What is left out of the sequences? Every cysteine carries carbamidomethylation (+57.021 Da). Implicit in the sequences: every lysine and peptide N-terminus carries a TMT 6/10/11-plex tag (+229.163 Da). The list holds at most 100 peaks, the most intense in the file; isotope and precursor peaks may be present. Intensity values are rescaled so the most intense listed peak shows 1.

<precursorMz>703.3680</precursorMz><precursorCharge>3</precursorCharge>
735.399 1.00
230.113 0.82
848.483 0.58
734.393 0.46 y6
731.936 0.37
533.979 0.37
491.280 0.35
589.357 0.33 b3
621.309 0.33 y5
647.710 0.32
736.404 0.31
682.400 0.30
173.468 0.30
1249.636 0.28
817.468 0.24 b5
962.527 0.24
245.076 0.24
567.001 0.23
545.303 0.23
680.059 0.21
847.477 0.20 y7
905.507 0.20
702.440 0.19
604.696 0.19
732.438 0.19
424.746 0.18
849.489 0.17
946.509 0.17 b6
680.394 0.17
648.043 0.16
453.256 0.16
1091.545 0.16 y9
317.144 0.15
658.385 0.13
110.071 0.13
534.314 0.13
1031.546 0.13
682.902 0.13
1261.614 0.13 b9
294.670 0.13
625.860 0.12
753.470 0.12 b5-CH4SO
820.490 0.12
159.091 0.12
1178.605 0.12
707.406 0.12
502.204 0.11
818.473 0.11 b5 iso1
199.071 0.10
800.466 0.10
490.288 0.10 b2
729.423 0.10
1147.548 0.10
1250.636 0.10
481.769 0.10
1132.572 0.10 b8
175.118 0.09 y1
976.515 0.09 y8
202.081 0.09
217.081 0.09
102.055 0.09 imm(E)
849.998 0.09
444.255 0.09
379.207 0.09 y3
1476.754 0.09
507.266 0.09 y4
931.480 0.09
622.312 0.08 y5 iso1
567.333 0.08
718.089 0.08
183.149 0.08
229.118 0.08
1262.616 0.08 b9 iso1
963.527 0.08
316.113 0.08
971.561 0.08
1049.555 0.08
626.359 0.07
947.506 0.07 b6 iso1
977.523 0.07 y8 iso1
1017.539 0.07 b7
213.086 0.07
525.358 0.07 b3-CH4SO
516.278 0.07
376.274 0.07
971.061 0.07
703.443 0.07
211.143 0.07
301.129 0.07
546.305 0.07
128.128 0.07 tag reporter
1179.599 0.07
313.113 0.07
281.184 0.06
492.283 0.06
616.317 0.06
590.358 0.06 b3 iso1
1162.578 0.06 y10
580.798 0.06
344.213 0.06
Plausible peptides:
- M(+15.99)LVLDEADELLNQGFR (confidence 99%)
Modified residues: oxidation on M1; Calculated mass: 2107.0822 Da; Mass error: -0.0 ppm; Bonds covered: 12 of 15; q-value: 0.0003; Protein match: RNA helicase (CTHT_0027620, G0S768); Species: Chaetomium thermophilum; Stretches of unproven order: M1-L2, L4-D5, G14-F15

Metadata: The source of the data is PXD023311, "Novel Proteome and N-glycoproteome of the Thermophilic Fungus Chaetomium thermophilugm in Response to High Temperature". The sample is from Thermochaetoides thermophila. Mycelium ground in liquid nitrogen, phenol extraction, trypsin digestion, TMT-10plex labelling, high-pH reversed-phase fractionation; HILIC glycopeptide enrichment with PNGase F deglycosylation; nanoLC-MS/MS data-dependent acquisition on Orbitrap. Peptides were produced with trypsin as the protease. Acquisition: HCD on Q Exactive Plus.